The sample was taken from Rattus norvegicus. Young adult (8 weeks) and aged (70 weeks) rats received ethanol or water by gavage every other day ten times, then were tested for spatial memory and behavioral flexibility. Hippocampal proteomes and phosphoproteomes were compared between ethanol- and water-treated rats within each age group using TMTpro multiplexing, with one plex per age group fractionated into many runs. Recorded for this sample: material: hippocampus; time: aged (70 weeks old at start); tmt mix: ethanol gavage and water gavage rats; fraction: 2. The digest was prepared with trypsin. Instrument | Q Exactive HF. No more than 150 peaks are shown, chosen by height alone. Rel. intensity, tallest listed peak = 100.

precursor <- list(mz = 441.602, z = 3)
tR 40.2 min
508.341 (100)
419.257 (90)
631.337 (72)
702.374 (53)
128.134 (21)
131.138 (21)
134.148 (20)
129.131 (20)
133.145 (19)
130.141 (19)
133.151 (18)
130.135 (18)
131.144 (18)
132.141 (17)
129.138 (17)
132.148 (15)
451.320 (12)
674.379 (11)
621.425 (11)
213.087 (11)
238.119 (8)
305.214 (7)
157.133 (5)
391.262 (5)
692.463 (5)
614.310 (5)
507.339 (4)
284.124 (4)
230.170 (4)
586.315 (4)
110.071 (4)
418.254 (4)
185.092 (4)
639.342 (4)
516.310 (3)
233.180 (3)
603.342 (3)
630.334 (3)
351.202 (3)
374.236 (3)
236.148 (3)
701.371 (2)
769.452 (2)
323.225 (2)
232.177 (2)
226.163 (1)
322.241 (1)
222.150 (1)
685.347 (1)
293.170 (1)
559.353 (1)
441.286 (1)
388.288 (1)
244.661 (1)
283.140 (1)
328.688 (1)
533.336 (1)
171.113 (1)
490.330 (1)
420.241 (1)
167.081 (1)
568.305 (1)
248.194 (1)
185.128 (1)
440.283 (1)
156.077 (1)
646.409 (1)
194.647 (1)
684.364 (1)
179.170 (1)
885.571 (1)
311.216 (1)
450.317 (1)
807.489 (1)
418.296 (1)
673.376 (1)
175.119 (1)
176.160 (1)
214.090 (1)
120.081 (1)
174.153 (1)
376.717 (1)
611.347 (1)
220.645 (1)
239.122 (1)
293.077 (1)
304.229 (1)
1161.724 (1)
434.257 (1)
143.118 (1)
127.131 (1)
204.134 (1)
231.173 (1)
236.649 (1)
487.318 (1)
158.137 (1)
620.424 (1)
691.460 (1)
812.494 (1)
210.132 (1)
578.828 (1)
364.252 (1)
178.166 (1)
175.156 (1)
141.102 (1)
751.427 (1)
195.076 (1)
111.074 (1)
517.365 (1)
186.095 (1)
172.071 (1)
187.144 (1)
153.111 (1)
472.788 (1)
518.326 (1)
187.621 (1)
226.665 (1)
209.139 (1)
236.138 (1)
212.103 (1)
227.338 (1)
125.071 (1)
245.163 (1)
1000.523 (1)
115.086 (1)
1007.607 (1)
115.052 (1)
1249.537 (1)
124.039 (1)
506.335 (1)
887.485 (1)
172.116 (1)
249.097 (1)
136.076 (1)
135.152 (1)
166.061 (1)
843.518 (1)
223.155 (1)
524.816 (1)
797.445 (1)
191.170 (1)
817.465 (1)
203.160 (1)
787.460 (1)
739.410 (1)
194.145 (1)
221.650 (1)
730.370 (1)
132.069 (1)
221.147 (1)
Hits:
#1 [+304.2071]-NPDAIGK[+304.2071] | 99%
PTMs: a TMTpro tag on the N-terminus and a TMTpro tag on K7; Calculated mass: 1321.7851 Da; Share of listed intensity explained: 88%; Bond coverage: 6 of 6; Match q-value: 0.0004; Measured neutral mass: 1321.784 Da
Fragment matches: 127.13 = tag reporter, 128.13 = tag reporter, 129.13 = tag reporter, 129.14 = tag reporter, 130.14 = tag reporter, 130.14 = tag reporter, 131.14 = tag reporter, 131.14 = tag reporter, 132.14 = tag reporter, 132.15 = tag reporter, 133.15 = tag reporter, 133.15 = tag reporter, 134.15 = tag reporter, 135.15 = tag reporter, 143.12 = int. IG-CO, 157.13 = int. AI-CO, 158.14 = int. AI-CO iso1, 171.11 = int. IG, 172.12 = int. IG iso1, 185.09 = int. PD-CO, 185.13 = int. AI, 186.10 = int. PD-CO iso1, 213.09 = int. PD, 214.09 = int. PD iso1, 226.16 = y1^2, 226.67 = y1^2 iso1, 284.12 = int. PDA, 305.21 = tag ion, 311.22 = y3^2, 391.26 = a1, 419.26 = b1, 451.32 = y1, 490.33 = y2-H2O, 508.34 = y2, 516.31 = b2, 603.34 = a3, 614.31 = b3-NH3, 621.43 = y3, 631.34 = b3, 674.38 = a4, 684.36 = b4-H2O, 685.35 = b4-NH3, 692.46 = y4, 702.37 = b4, 797.45 = b5-H2O, 807.49 = y5